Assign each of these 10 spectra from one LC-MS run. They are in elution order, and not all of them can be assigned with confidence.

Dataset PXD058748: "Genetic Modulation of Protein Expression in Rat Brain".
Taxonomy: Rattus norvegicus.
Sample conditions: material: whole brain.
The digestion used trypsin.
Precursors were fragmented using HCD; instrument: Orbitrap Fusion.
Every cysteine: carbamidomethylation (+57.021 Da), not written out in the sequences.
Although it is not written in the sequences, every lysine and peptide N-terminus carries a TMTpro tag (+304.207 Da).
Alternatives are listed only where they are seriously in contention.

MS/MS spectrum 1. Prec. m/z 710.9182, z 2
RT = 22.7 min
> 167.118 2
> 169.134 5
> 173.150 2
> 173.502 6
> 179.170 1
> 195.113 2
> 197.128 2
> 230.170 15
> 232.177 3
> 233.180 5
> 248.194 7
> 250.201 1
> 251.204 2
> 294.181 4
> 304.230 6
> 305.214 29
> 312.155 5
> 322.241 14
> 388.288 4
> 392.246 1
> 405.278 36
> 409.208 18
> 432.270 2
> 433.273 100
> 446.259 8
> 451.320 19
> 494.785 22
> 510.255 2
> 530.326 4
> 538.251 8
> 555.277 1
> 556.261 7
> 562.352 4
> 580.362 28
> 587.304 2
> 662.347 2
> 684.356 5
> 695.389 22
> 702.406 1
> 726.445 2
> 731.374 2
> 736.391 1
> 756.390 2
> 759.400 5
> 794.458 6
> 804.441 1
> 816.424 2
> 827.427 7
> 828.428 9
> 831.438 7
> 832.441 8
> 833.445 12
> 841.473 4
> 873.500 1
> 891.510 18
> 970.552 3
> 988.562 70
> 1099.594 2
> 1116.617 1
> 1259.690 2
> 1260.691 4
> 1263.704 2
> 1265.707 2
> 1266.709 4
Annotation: 451.320 y1 +K, 580.362 y2 +E, 695.389 y3 +D, 794.458 y4 +V, 891.510 y5 +P, 446.259 y5^2+, 988.562 y6 +P, 494.785 y6^2+, 433.273 b1 +Q, 530.326 b2 +P, 726.445 b4 +PV, 841.473 b5 +D, 562.352 y2-H2O, 873.500 y5-H2O, 970.552 y6-H2O, 405.278 a1, 702.406 p-NH3^2+, 167.118 int. PP-CO, 169.134 int. PV-CO, 195.113 int. PP, 197.128 int. PV, 294.181 int. PPV, 312.155 int. PVD, 409.208 int. PPVD, 538.251 int. PPVDE, 305.214 cleaved tag
Peptide: QPPVDEK (very strong)

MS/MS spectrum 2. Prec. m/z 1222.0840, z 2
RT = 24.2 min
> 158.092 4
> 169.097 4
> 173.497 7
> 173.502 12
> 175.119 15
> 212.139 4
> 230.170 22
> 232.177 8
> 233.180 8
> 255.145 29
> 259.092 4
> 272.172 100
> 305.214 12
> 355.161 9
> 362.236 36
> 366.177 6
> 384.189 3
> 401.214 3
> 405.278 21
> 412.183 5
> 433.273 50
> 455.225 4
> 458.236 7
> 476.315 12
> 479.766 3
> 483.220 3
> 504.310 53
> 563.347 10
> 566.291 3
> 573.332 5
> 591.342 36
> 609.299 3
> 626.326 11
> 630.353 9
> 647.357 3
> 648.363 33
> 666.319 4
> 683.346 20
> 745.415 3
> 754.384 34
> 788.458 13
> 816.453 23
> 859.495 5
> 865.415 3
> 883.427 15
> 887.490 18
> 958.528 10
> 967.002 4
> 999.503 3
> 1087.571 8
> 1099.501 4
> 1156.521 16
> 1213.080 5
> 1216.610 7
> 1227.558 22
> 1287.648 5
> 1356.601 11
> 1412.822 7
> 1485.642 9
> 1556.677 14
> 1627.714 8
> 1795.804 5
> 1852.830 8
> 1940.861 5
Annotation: 175.119 y1 +R, 272.172 y2 +P, 401.214 y3 +E, 458.236 y4 +G, 626.326 y6 +PA, 683.346 y7 +G, 754.384 y8 +A, 883.427 y9 +E, 1099.501 y11 +SE, 1156.521 y12 +G, 1227.558 y13 +A, 1356.601 y14 +E, 1485.642 y15 +E, 1556.677 y16 +A, 1627.714 y17 +A, 1795.804 y19 +PA, 1852.830 y20 +G, 362.236 b1 +G, 433.273 b2 +A, 504.310 b3 +A, 591.342 b4 +S, 648.363 b5 +G, 745.415 b6 +P, 816.453 b7 +A, 887.490 b8 +A, 958.528 b9 +A, 1087.571 b10 +E, 1216.610 b11 +E, 1287.648 b12 +A, 158.092 y1-NH3, 255.145 y2-NH3, 384.189 y3-NH3, 609.299 y6-NH3, 666.319 y7-NH3, 865.415 y9-H2O, 573.332 b4-H2O, 630.353 b5-H2O, 405.278 a2, 476.315 a3, 563.347 a4, 788.458 a7, 859.495 a8, 1213.080 p-H2O^2+, 169.097 int. PA, 259.092 int. EE, 355.161 int. EAGP, 305.214 cleaved tag
Peptide: GAASGPAAAEEAGSEEAGPAGEPR (very strong)

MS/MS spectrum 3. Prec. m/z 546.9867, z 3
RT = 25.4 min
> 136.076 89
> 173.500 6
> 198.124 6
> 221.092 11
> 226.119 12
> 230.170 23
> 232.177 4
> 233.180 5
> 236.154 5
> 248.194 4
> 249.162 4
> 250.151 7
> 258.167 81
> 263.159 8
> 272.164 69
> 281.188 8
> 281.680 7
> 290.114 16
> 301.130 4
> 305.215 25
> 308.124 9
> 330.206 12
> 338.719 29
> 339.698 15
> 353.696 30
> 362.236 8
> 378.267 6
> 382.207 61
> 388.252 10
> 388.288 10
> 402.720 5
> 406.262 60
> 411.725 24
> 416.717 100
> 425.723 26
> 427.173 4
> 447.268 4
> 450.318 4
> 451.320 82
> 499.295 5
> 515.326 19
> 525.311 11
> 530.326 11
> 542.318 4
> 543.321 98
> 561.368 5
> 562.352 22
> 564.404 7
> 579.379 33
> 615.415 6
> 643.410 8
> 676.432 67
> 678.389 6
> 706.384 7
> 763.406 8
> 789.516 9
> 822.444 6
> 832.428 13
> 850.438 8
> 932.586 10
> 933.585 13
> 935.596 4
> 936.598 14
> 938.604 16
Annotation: 451.320 y1 +K, 579.379 y2 +Q, 789.516 y4 +PL, 362.236 b1 +G, 850.438 b5, 562.352 y2-NH3, 281.680 y2-NH3^2+, 832.428 b5-H2O, 561.368 a3, 822.444 a5, 305.215 cleaved tag
Peptide: GQVCTPLQK (weak); or GQVCTLPQK (very weak)

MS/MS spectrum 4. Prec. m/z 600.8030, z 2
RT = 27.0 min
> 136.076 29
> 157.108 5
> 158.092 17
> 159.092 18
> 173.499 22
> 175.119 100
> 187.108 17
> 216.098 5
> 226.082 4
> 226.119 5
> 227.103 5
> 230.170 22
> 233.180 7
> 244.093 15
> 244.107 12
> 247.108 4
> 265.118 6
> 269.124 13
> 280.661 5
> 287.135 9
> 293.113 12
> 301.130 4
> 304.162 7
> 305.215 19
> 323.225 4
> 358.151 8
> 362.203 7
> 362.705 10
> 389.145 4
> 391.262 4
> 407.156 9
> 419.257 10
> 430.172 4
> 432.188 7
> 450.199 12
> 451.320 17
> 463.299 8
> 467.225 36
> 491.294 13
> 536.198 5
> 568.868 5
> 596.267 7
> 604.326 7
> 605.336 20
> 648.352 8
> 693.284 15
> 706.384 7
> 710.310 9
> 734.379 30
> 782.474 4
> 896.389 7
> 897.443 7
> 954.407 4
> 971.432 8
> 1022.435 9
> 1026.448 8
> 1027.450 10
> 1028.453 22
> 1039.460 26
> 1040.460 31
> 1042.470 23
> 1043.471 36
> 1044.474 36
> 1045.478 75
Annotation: 175.119 y1 +R, 304.162 y2 +E, 467.225 y3 +Y, 710.310 y6 +EGG, 491.294 b1 +W, 734.379 b4 +EGG, 897.443 b5 +Y, 157.108 y1-H2O, 158.092 y1-NH3, 287.135 y2-NH3, 450.199 y3-NH3, 693.284 y6-NH3, 463.299 a1, 706.384 a4, 226.082 int. EGG-H2O, 244.093 int. EGG, 407.156 int. EGGY, 136.076 imm Y, 159.092 imm W, 305.215 cleaved tag
Peptide: WEGGYER (weak)

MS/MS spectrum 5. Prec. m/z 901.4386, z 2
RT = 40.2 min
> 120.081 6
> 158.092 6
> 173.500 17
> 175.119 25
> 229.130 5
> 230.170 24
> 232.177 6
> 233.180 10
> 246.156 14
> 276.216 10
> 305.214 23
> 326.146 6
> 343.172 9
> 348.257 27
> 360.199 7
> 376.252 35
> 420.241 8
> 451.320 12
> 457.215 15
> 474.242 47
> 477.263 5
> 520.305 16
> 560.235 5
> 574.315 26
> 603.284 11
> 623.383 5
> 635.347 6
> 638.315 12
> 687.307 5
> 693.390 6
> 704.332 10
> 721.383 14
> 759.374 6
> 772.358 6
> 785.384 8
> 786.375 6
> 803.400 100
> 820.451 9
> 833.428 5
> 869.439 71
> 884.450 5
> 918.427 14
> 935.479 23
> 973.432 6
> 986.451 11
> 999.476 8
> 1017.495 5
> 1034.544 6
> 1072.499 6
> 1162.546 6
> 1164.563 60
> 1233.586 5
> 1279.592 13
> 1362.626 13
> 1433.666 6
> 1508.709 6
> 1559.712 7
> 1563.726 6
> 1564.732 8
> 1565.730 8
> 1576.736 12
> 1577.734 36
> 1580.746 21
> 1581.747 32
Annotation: 175.119 y1 +R, 246.156 y2 +A, 360.199 y3 +N, 474.242 y4 +N, 603.284 y5 +E, 704.332 y6 +T, 803.400 y7 +V, 918.427 y8 +D, 1017.495 y9 +V, 1164.563 y10 +F, 1279.592 y11 +D, 376.252 b1 +A, 638.315 b3 +M[Oxidation]D, 785.384 b4 +F, 884.450 b5 +V, 999.476 b6 +D, 158.092 y1-NH3, 229.130 y2-NH3, 343.172 y3-NH3, 457.215 y4-NH3, 687.307 y6-NH3, 786.375 y7-NH3, 1362.626 y12-CH4SO, 574.315 b3-CH4SO, 721.383 b4-CH4SO, 820.451 b5-CH4SO, 935.479 b6-CH4SO, 1034.544 b7-CH4SO, 348.257 a1, 869.439 p-CH4SO^2+, 120.081 imm F, 305.214 cleaved tag
Peptide: AM[Oxidation]DFVDVTENNAR (very strong)

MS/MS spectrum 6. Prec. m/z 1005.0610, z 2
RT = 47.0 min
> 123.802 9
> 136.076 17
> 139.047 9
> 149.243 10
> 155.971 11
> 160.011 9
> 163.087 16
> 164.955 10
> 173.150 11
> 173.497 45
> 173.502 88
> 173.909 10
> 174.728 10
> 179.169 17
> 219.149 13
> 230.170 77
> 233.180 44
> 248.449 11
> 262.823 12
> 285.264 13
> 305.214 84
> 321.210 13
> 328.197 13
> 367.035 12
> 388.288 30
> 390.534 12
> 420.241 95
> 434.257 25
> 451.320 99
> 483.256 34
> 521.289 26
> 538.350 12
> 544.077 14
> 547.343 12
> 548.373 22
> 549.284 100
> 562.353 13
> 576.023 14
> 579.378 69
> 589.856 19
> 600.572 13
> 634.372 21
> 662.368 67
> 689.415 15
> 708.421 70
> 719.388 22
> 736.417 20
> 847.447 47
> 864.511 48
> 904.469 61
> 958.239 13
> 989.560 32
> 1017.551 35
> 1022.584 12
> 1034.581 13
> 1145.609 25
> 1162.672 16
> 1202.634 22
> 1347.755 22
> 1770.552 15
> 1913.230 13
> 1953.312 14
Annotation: 451.320 y1 +K, 579.378 y2 +Q, 708.421 y3 +E, 864.511 y5 +GV, 1162.672 y8 +GLQ, 1347.755 y10 +GQ, 420.241 b1 +D, 549.284 b2 +E, 662.368 b3 +L, 719.388 b4 +G, 847.447 b5 +Q, 904.469 b6 +G, 1017.551 b7 +L, 1145.609 b8 +Q, 1202.634 b9 +G, 562.353 y2-NH3, 521.289 a2, 634.372 a3, 989.560 a7, 305.214 cleaved tag
Peptide: DELGQGLQGVEQK (very strong)

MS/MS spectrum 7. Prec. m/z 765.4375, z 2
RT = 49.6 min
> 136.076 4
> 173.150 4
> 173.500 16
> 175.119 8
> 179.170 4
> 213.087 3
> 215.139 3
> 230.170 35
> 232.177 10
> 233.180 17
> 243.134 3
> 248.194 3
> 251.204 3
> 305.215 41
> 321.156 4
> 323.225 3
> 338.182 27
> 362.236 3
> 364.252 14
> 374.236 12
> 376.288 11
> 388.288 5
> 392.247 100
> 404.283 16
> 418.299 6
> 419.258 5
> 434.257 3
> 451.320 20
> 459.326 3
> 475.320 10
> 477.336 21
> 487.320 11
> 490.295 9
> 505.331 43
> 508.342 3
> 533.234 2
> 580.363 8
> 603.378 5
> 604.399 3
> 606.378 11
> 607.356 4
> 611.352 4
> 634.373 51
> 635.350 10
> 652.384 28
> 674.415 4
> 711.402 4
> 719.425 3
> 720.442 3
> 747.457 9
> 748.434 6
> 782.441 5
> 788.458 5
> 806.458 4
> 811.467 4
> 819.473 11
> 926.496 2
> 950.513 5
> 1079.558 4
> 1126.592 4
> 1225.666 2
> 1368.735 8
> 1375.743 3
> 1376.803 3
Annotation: 451.320 y1 +K, 580.363 y2 +E, 711.402 y3 +M, 782.441 y4 +A, 1126.592 y7 +ACI, 404.283 b1 +V, 475.320 b2 +A, 635.350 b3 +C, 748.434 b4 +I, 819.473 b5 +A, 950.513 b6 +M, 1079.558 b7 +E, 376.288 a1, 607.356 a3, 720.442 a4, 305.215 cleaved tag
Peptide: VACIAMEK (very strong)

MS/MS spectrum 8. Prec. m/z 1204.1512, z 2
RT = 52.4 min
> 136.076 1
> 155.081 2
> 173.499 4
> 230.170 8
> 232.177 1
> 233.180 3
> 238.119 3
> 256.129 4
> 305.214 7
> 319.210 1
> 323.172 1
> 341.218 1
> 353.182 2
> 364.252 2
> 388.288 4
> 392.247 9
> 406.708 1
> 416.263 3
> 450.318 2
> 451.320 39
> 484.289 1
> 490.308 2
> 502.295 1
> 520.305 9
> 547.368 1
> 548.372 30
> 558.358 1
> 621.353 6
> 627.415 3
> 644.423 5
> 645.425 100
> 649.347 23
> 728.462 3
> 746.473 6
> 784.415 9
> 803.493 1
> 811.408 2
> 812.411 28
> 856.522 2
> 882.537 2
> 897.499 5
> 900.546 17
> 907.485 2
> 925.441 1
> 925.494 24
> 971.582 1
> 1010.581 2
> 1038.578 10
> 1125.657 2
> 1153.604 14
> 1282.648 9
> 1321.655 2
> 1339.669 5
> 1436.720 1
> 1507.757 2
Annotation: 451.320 y1 +K, 548.372 y2 +P, 645.425 y3 +P, 746.473 y4 +T, 803.493 y5 +G, 900.546 y6 +P, 971.582 y7 +A, 1125.657 y9 +GP, 392.247 b1 +S, 520.305 b2 +Q, 649.347 b3 +E, 812.411 b4 +Y, 925.494 b5 +L, 1038.578 b6 +L, 1153.604 b7 +D, 1282.648 b8 +E, 1339.669 b9 +G, 1436.720 b10 +P, 1507.757 b11 +A, 627.415 y3-H2O, 728.462 y4-H2O, 882.537 y6-H2O, 502.295 b2-H2O, 907.485 b5-H2O, 1321.655 b9-H2O, 364.252 a1, 621.353 a3, 784.415 a4, 897.499 a5, 1010.581 a6, 155.081 int. GP, 238.119 int. PGT-H2O, 256.129 int. PGT, 323.172 int. GPAP, 353.182 int. PGTP, 136.076 imm Y, 305.214 cleaved tag
Peptide: SQEYLLDEGPAPGTPPK (very strong)

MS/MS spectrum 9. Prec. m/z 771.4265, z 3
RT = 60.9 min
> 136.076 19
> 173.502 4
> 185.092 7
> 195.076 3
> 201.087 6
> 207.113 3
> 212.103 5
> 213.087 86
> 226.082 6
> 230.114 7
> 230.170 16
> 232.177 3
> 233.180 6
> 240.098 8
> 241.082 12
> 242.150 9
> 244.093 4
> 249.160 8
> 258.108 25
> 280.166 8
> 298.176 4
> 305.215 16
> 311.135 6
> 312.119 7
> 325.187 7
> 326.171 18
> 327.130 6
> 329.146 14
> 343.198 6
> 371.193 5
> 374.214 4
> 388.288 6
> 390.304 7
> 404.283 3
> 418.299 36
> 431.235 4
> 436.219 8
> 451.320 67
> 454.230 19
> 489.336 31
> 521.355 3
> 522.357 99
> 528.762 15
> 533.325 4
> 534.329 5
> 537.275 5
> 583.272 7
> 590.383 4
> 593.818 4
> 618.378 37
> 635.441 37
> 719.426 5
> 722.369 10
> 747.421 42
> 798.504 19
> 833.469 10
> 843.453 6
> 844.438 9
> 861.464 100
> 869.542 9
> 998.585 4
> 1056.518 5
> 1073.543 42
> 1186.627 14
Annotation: 451.320 y1 +K, 522.357 y2 +A, 635.441 y3 +I, 798.504 y4 +Y, 869.542 y5 +A, 998.585 y6 +E, 418.299 b1 +L, 489.336 b2 +A, 618.378 b3 +E, 747.421 b4 +E, 861.464 b5 +N, 1073.543 b7 +PD, 1186.627 b8 +L, 843.453 b5-H2O, 844.438 b5-NH3, 1056.518 b7-NH3, 390.304 a1, 590.383 a3, 719.426 a4, 833.469 a5, 185.092 int. PD-CO, 201.087 int. AE, 212.103 int. NP, 213.087 int. PD, 226.082 int. EN-H2O, 230.114 int. QE-CO, 240.098 int. QE-H2O, 242.150 int. LQ, 244.093 int. EN, 258.108 int. QE, 311.135 int. QEA-H2O, 326.171 int. PDL, 327.130 int. NPD, 329.146 int. QEA, 371.193 int. LQE, 454.230 int. PDLQ, 583.272 int. PDLQE, 136.076 imm Y, 305.215 cleaved tag
Peptide: LAEENPDLQEAYIAK (very strong)

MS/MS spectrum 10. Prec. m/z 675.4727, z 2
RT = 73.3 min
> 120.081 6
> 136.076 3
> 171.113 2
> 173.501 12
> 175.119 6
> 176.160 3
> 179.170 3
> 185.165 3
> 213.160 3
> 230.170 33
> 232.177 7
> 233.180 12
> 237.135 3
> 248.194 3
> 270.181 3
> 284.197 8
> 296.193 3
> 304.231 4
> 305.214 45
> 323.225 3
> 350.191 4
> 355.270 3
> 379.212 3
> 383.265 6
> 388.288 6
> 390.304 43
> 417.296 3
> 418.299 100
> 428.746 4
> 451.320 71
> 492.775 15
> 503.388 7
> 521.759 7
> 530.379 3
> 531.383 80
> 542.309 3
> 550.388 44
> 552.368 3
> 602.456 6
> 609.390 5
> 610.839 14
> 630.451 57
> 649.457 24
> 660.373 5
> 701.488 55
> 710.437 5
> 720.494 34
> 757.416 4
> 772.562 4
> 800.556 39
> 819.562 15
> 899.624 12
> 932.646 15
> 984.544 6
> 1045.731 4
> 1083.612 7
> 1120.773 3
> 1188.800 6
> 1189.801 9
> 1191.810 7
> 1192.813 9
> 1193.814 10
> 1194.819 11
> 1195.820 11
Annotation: 451.320 y1 +K, 550.388 y2 +V, 649.457 y3 +V, 720.494 y4 +A, 819.562 y5 +V, 932.646 y6 +L, 418.299 b1 +I, 531.383 b2 +L, 630.451 b3 +V, 701.488 b4 +A, 800.556 b5 +V, 899.624 b6 +V, 390.304 a1, 503.388 a2, 602.456 a3, 772.562 a5, 171.113 int. VA, 185.165 int. LV-CO, 213.160 int. LV, 270.181 int. VAV, 284.197 int. LVA, 383.265 int. LVAV, 305.214 cleaved tag
Peptide: ILVAVVK (strong)